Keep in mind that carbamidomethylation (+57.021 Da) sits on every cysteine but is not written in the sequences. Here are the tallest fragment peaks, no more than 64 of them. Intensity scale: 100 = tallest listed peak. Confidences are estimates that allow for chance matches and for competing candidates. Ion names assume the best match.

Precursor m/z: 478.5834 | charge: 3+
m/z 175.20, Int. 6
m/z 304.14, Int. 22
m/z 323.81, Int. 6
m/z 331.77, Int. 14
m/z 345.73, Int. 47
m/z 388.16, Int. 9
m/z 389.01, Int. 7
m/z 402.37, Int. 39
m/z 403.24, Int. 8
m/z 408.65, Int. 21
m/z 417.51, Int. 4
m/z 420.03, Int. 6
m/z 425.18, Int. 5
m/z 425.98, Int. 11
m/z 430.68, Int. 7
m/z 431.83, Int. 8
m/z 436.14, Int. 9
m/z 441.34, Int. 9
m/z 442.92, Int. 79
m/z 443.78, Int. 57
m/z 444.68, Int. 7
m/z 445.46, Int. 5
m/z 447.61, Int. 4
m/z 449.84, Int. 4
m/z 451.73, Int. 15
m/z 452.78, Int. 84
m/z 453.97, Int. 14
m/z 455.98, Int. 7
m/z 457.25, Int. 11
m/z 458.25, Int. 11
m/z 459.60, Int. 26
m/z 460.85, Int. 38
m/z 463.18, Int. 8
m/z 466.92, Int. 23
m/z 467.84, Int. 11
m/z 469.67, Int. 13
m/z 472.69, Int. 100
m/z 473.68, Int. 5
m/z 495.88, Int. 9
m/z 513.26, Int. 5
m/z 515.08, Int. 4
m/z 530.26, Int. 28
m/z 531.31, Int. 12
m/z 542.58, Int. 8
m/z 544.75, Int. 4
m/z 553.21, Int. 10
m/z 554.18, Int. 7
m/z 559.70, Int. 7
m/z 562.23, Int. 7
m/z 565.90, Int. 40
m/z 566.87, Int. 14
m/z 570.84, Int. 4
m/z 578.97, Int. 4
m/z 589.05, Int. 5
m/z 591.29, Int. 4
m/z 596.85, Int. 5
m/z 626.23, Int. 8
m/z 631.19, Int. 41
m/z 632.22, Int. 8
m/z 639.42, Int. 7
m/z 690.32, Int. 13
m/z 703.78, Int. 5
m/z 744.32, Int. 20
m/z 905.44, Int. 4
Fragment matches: 175.20 y1, 304.14 y2, 345.73 b6 2+, 402.37 b7 2+, 441.34 y7 2+, 452.78 b8 2+, 472.69 precursor-H2O 3+, 513.26 y4-NH3, 530.26 y4, 531.31 y4 iso1, 542.58 y9 2+, 553.21 b5, 565.90 b10 2+, 631.19 y5, 632.22 y5 iso1, 639.42 y11 2+, 690.32 b6, 744.32 y6
Best candidate: RPPMAHLTPEER
Certainty: 0.99
Modified residues: none; Formula: C61H100N20O18S; Precursor mass error: +2.7 ppm; Share of listed intensity explained: 48%; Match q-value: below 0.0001; Residues the ladder does not order: M4-A5, P9-E10

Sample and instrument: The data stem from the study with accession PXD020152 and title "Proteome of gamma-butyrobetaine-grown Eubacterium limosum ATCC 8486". The sample was sourced from Eubacterium limosum. Proteome of Eubacterium limosum grown on gamma-butyrobetaine to identify enzymes for its demethylation. Four biological replicate cultures were analyzed; comparison to lactate-grown cells comes from earlier datasets. The sample: strain: ATCC 8486; genome: CP019962.1; material: cells; treatment: gamma-butyrobetaine as growth substrate; dose: 50 mM; medium: defined anaerobic low salt medium. Peptides were produced with trypsin as the protease. Mass spectrometer used: Orbitrap Fusion. Fragment masses are of low resolution, good to about 0.5 m/z.